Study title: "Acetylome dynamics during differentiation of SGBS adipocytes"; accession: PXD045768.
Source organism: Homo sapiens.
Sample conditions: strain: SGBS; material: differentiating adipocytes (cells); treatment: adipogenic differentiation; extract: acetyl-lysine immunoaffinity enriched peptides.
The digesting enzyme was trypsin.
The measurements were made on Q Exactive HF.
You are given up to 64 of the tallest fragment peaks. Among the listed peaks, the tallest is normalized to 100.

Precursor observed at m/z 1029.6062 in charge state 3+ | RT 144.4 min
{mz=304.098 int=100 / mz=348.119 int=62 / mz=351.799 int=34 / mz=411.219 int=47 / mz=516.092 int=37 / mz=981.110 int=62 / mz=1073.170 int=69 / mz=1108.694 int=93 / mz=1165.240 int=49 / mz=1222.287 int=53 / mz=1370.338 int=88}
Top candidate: M(ox)EAPAELLAALPALATALALLLAWLLVRR - 0.60
Ion assignments:
y18^2 981.110
y20^2 +AL 1073.170
y21^2 +A 1108.694
y22^2 +L 1165.240
y26^2 1370.338
b3 +M(ox)EA 348.119
internal-PAEL 411.219